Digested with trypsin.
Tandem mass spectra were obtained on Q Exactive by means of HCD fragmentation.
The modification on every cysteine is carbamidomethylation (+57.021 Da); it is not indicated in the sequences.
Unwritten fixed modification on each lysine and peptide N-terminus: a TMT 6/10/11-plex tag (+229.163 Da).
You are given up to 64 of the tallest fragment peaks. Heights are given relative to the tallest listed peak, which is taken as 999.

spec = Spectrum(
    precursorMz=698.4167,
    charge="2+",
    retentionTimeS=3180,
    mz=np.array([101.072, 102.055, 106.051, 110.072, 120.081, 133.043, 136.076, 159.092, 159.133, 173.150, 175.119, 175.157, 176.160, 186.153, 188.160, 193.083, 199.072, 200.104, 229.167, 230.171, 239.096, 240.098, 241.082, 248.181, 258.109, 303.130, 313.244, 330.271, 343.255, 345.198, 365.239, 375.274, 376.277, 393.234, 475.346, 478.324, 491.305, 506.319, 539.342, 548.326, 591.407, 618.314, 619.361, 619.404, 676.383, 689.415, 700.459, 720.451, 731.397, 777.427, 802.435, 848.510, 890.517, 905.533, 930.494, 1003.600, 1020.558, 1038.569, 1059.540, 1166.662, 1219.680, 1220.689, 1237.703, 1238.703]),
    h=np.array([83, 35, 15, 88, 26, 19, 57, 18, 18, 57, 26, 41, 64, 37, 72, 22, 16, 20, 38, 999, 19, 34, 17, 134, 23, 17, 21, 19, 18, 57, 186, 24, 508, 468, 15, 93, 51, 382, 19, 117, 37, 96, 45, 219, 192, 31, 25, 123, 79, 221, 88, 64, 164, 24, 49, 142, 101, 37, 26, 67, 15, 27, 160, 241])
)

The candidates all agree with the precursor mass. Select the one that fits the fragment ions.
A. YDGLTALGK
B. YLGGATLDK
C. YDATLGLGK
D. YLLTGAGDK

D fits best. Number of matched b and y ions: 4 for A, 8 for B, 4 for C and 15 for D.

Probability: 0.99
Identified fragments: 136.08 immonium Y, 230.17 tag ion, 365.24 a(1), 376.28 y(1), 393.23 b(1), 478.32 a(2), 491.31 y(2), 506.32 b(2), 548.33 y(3), 591.41 a(3), 619.36 y(4), 619.40 b(3), 676.38 y(5), 689.42 precursor-H2O^2+, 720.45 b(4), 777.43 y(6), 848.51 b(6), 890.52 y(7), 905.53 b(7), 1003.60 y(8), 1020.56 b(8)